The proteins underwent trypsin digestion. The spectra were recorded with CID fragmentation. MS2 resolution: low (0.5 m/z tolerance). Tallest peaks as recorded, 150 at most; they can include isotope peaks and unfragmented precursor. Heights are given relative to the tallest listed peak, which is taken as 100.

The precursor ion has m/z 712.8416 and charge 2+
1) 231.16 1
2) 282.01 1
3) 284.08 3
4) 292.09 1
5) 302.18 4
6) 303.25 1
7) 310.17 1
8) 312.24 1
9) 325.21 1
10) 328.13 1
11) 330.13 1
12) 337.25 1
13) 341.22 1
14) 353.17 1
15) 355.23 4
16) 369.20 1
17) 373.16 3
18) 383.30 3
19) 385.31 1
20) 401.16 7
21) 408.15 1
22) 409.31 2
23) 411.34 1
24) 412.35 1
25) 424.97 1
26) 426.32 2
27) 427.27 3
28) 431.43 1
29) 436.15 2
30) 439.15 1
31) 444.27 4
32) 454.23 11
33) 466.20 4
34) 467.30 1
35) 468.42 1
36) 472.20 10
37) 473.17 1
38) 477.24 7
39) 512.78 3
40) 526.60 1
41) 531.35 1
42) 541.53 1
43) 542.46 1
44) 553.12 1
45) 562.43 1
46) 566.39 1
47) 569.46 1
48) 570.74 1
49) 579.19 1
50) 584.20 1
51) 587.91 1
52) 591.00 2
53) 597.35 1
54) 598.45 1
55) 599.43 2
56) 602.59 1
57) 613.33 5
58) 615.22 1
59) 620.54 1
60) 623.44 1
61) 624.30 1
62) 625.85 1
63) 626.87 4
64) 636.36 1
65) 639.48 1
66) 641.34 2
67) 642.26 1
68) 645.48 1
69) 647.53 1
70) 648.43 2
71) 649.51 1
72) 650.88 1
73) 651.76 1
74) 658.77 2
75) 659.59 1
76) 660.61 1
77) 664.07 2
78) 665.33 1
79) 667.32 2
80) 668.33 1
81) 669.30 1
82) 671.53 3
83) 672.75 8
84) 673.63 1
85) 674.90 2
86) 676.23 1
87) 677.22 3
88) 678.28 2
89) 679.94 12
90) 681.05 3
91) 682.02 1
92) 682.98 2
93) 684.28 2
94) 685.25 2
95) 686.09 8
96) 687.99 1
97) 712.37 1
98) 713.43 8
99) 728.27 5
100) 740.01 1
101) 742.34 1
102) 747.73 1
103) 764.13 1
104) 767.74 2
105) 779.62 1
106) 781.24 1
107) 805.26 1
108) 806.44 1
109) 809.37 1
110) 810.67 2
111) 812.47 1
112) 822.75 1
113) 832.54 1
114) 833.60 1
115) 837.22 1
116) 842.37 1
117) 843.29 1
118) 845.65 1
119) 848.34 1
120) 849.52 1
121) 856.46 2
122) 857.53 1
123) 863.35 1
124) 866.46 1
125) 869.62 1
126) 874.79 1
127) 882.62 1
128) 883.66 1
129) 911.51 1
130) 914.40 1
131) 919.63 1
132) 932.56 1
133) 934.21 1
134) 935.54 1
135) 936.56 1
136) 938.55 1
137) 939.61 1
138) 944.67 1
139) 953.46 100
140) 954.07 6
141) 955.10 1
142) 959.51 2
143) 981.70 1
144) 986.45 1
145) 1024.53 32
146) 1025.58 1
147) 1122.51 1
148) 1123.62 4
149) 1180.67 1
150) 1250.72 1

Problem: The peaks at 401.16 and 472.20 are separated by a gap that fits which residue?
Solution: The gap comes to 71.04. The residue that fits is alanine (A), residue mass 71.04.

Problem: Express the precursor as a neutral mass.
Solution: Neutral mass = 2 × (m/z − 1.00728) = 1423.669 Da.

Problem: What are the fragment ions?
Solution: 466.20 [y3] | 613.33 [y4] | 728.27 [y5] | 856.46 [y6] | 953.46 [y7] | 477.24 [y7++] | 1024.53 [y8] | 512.78 [y8++] | 1123.62 [y9] | 626.87 [y10++] | 302.18 [b3] | 401.16 [b4] | 472.20 [b5] | 959.51 [b9] | 284.08 [b3-H2O] | 383.30 [b4-H2O] | 454.23 [b5-H2O] | 373.16 [a4] | 444.27 [a5] | 467.30 [y3 iso1] | 473.17 [b5 iso1] | 857.53 [y6 iso1] | 1025.58 [y8 iso1]

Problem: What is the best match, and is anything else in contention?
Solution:
1. ATEVAPQDFYQR (very strong, 99%)